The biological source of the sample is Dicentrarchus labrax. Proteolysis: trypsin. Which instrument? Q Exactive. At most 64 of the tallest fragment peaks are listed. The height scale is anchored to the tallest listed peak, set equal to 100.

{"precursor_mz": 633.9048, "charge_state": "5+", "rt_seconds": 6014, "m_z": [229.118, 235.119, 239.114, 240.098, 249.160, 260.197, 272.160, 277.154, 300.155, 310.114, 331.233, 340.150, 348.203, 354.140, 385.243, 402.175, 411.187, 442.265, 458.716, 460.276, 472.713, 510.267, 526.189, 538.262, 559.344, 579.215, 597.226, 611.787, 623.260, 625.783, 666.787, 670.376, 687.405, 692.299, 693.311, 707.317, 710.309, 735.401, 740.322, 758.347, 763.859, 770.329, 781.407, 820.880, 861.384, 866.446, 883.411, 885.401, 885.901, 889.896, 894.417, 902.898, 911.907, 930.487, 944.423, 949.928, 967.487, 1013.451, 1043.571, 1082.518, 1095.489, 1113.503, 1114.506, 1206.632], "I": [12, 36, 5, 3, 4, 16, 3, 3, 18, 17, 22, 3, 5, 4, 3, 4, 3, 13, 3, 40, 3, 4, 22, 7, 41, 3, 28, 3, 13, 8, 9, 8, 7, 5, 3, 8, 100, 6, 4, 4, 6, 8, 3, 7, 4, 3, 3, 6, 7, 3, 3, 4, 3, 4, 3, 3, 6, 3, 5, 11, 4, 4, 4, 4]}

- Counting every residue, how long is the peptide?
  The peptide is 27 residues long.

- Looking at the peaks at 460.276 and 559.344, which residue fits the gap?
  They sit 99.068 apart, and that matches valine (V) (residue mass 99.068).

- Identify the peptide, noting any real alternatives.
  LASEHGDPHLC[+57.0215]DFLETHYLNEQVEAIK (confidence 99%)

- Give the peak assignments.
  710.309 [b7], 559.344 [y5], 460.276 [y4], 235.119 [internal-PH], 331.233 [y3], 300.155 [internal-VEA], 310.114 [internal-HGD], 260.197 [y2], 442.265 [y4-H2O], 623.260 [internal-PHLC[+57.0215]D], 229.118 [internal-VE], 666.787 [b12^2+], 770.329 [internal-PHLC[+57.0215]DF], 670.376 [y6-NH3], 687.405 [y6], 538.262 [b5], 692.299 [b7-H2O], 1043.571 [y9], 239.114 [internal-TH], 348.203 [internal-PHL], 1206.632 [y10], 510.267 [a5], 902.898 [b16-H2O^2+], 861.384 [b15^2+], 354.140 [internal-SEH], 930.487 [y8], 402.175 [internal-THY], 249.160 [internal-YL-CO], 740.322 [b13^2+], 911.907 [b16^2+], 472.713 [b9^2+], 944.423 [b9], 277.154 [internal-YL], 272.160 [b3]

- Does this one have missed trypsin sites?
  None were missed.